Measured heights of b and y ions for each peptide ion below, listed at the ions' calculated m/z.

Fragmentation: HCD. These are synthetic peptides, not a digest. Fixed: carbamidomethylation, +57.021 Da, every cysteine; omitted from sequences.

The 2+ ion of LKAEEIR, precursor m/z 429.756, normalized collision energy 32
175.12 15 y1
242.19 6 b2
288.20 7 y2
373.21 24 y6++
417.25 8 y3
546.29 14 y4
617.33 100 y5
745.42 11 y6

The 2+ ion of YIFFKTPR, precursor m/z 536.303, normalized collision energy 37
175.12 6 y1
251.16 3 y4++
272.17 14 y2
277.15 28 b2
324.70 8 y5++
373.22 17 y3
398.23 21 y6++
424.22 3 b3
454.77 5 y7++
501.31 41 y4
648.38 55 y5
795.45 100 y6
908.54 6 y7

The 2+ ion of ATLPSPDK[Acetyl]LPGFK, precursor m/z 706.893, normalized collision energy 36
147.11 6 y1
173.09 10 b2
294.18 6 y2
351.20 6 y3
448.26 100 y4
472.27 71 y8++
515.78 10 y9++
561.34 14 y5
564.31 16 y10++
620.85 1 y11++
731.45 16 y6
846.47 15 y7
943.52 57 y8
1030.56 21 y9
1127.61 31 y10
1240.69 1 y11

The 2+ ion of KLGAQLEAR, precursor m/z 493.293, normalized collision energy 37
175.12 12 y1
242.19 4 b2
246.16 25 y2
299.21 1 b3
375.20 4 y3
488.28 7 y4
616.34 9 y5
687.38 8 y6
740.43 1 b7
744.40 100 y7
857.48 56 y8

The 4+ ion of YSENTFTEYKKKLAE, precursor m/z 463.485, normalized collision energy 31
148.06 9 y1
219.10 7 y2
251.10 8 b2
332.18 1 y3
370.54 2 y9+++
380.15 3 b3
419.57 1 y10+++
440.27 18 y7++
460.28 5 y4
494.19 7 b4
504.79 9 y8++
555.31 100 y9++
588.37 7 y5
595.24 8 b5
628.85 26 y10++
679.37 2 y11++
716.47 5 y6
736.39 3 y12++
879.53 6 y7
1008.57 1 y8

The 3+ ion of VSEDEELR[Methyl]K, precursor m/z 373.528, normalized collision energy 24
147.11 1 y1
187.11 2 b2
317.23 1 y2
344.70 3 y5++
402.22 10 y6++
430.31 4 y3
466.74 12 y7++
510.25 100 y8++
559.36 4 y4
688.40 5 y5
803.43 12 y6

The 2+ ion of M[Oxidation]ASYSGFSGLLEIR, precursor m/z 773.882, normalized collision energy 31
175.12 10 y1
219.08 89 b2
288.20 26 y2
306.11 28 b3
417.25 12 y3
469.18 3 b4
496.28 8 y9++
530.33 12 y4
643.41 4 y5
700.44 22 y6
787.47 47 y7
934.54 22 y8
991.56 76 y9
1078.59 100 y10
1241.65 57 y11
1328.68 53 y12
1399.72 8 y13

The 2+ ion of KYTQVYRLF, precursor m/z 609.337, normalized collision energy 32
166.09 15 y1
292.17 17 b2
435.27 8 y3
470.26 5 b7++
598.33 18 y4
697.40 20 y5
825.46 32 y6
926.51 100 y7
1089.57 62 y8

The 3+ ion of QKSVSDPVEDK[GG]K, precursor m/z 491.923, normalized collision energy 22
147.11 1 y1
195.13 4 y2++
317.16 4 y4++
323.16 9 b6++
366.70 2 y5++
371.69 38 b7++
389.25 12 y2
415.22 79 y6++
421.22 21 b8++
472.74 5 y7++
485.75 7 b9++
504.28 21 y3
516.25 2 y8++
530.29 2 b5
543.26 6 b10++
609.30 9 y10++
633.32 100 y4
645.32 29 b6
664.33 1 b11++
673.35 1 y11++
732.39 11 y5
742.37 11 b7
829.44 10 y6
841.44 2 b8
1085.51 1 b10

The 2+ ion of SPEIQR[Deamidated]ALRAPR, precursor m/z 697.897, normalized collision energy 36
175.12 57 y1
185.09 31 b2
272.17 21 y2
314.13 100 b3
342.22 8 y6++
343.21 39 y3
427.22 28 b4
541.33 47 y9++
555.28 6 b5
683.43 20 y6
1052.58 8 b9

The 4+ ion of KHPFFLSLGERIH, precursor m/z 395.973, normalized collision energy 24
156.08 24 y1
255.64 3 b4++
266.16 9 b2
269.16 2 y2
306.17 10 y5++
308.85 9 y8+++
329.18 6 b5++
357.87 4 y9+++
362.71 22 y6++
363.21 13 b3
385.72 6 b6++
406.22 100 y7++
425.26 5 y3
429.24 3 b7++
439.24 46 y11+++
462.77 58 y8++
475.94 4 b12+++
484.93 2 y12+++
510.28 7 b4
536.30 31 y9++
554.30 2 y4
609.84 5 y10++
611.33 43 y5
657.35 10 b5
658.36 6 y11++
724.41 8 y6
811.44 14 y7
924.53 2 y8

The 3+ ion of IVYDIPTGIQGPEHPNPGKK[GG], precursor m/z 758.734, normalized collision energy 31
213.16 18 b2
261.16 9 y1
491.25 21 b4
543.32 10 y4
587.80 3 y10++
736.88 9 y13++
754.42 11 y6
787.41 7 y14++
835.93 100 y15++
891.48 2 y7
892.48 11 y16++
949.99 5 y17++
1031.52 18 y18++
1117.57 3 y9
1174.60 8 y10
1302.65 3 y11
1670.86 3 y15